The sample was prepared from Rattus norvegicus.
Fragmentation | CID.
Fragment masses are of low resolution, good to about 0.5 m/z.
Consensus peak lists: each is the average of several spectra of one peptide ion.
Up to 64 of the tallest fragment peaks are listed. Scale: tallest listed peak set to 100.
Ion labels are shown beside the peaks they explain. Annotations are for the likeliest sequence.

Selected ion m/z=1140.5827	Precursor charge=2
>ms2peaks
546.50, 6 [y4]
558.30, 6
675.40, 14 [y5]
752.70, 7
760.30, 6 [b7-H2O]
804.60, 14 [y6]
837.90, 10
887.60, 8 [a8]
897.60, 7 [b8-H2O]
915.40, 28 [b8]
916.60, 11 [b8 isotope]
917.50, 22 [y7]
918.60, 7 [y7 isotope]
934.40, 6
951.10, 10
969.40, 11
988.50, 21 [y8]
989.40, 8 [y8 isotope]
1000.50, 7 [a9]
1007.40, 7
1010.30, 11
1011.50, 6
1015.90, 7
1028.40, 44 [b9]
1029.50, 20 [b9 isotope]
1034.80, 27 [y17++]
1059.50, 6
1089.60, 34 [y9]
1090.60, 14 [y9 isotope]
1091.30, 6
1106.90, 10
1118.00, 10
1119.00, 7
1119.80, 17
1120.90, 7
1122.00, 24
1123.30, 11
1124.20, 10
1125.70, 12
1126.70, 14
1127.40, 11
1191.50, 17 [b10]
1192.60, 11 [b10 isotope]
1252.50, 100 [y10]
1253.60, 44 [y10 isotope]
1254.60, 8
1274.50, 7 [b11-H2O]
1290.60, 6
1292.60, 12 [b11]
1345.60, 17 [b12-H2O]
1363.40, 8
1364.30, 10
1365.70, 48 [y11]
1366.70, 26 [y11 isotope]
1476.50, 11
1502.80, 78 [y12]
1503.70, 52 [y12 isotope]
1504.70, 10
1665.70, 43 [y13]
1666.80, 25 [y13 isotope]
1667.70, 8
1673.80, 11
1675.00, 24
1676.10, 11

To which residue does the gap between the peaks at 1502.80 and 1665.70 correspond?
The gap amounts to 162.90; the matching residue is tyrosine (Y) at residue mass 163.06.

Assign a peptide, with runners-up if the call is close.
1. LVMASLYHIYTALEEEIER | 0.99